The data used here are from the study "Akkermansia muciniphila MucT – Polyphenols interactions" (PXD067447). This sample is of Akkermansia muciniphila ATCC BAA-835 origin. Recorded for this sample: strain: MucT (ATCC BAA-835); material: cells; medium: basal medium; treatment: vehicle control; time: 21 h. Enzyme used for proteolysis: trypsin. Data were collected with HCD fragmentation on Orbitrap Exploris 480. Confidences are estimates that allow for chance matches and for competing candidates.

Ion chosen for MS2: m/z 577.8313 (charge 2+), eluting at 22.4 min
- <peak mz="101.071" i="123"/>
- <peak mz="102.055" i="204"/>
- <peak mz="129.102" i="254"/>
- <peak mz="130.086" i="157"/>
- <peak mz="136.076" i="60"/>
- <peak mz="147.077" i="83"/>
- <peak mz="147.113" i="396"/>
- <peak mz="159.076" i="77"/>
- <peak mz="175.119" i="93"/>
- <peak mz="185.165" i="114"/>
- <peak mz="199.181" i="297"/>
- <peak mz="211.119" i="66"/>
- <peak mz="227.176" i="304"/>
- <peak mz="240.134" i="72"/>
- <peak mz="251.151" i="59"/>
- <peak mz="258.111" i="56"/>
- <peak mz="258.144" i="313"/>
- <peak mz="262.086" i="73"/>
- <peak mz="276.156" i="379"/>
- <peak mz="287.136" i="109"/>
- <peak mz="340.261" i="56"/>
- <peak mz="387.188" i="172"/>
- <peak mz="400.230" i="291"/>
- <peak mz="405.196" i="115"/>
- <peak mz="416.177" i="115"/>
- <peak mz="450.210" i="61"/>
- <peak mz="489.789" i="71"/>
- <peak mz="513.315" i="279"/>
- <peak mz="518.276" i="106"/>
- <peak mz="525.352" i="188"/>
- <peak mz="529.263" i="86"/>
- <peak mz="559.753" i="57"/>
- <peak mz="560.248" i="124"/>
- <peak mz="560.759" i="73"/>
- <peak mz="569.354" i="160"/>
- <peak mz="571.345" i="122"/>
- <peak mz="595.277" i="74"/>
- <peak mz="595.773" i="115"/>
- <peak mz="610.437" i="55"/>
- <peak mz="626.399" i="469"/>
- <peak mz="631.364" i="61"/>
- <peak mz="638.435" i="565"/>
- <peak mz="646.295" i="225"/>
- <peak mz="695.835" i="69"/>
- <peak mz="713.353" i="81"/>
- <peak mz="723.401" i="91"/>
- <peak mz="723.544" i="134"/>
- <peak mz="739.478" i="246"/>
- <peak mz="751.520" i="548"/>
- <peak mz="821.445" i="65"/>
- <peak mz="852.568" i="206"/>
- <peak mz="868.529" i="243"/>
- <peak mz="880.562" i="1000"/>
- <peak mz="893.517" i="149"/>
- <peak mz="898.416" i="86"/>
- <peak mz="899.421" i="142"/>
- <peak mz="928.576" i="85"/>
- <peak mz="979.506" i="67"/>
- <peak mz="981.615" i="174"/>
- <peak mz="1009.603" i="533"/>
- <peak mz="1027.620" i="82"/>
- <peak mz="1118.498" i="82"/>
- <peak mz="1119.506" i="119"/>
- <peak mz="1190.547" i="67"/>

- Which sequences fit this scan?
  TGQEIILPQR (0.99)

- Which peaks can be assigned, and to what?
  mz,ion
101.071,immonium Q
102.055,immonium E
159.076,b2
175.119,y1
287.136,b3
400.230,y3
416.177,b4
489.789,y8-H2O^2
513.315,y4
529.263,b5
626.399,y5
739.478,y6
868.529,y7
Likely also present: ARVVVLLEEK, charge 2, m/z 578.36; its peaks: y1 147.113, y2 276.156, y3 405.196, b5 525.352, y5 631.364, b6 638.435, b7 751.520, b8 880.562, y8 928.576, b9 1009.603